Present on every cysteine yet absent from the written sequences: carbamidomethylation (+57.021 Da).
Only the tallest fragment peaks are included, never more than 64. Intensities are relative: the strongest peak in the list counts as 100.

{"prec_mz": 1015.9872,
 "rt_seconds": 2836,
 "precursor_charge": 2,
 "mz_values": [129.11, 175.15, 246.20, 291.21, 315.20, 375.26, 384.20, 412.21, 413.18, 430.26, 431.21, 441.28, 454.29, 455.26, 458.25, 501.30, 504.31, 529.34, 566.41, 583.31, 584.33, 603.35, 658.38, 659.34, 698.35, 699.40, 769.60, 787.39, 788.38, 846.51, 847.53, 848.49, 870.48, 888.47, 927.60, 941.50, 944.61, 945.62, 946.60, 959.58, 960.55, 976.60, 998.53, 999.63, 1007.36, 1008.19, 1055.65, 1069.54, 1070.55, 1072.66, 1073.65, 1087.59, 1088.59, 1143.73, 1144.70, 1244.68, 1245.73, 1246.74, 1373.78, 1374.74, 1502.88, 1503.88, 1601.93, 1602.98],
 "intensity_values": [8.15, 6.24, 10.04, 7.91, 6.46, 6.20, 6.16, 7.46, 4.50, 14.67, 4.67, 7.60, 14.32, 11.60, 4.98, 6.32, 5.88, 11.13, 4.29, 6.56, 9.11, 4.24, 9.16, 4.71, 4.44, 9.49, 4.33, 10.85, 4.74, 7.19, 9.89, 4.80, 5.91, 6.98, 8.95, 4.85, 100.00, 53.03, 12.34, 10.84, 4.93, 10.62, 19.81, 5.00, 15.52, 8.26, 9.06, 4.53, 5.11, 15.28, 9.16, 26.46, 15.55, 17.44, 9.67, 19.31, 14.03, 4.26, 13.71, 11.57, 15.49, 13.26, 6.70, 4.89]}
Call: KGEDVEETAQPPFVEEAR
Confidence: almost certain, 99%
Modified residues: none | Theoretical neutral mass: 2029.9593 Da | Cleavages seen: 14 of 17 | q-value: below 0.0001 | Source protein: Uncharacterized protein (TGME49_234270, S8GEH3) | Location: 1554-1571 | Species: Toxoplasma gondii | Measured neutral mass: 2029.960 Da | Order not shown by the fragments: K1-E3, P12-F13
Explained peaks:
y1	175.15
y2	246.20
b3	315.20
y3	375.26
b4-H2O	412.21
b4	430.26
b4 M+1	431.21
a5	501.30
y4	504.31
b5	529.34
y5	603.35
b6	658.38
b6 M+1	659.34
b7	787.39
b7 M+1	788.38
y7	847.53
y7 M+1	848.49
b8-H2O	870.48
b8	888.47
y8-NH3	927.60
b9-H2O	941.50
y8	944.61
y8 M+1	945.62
b9	959.58
b9 M+1	960.55
prec-H2O++	1007.36
y9-NH3	1055.65
b10-H2O	1069.54
b10-NH3	1070.55
y9	1072.66
y9 M+1	1073.65
b10	1087.59
b10 M+1	1088.59
y10	1143.73
y10 M+1	1144.70
y11	1244.68
y11 M+1	1245.73
y12	1373.78
y12 M+1	1374.74
y13	1502.88
y13 M+1	1503.88
y14	1601.93
y14 M+1	1602.98

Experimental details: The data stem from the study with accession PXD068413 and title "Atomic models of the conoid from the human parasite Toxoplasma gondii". Derived from Toxoplasma gondii. Cleaved with trypsin. Source instrument: Orbitrap Eclipse. Low-resolution MS/MS; allow 0.5 m/z on fragment masses.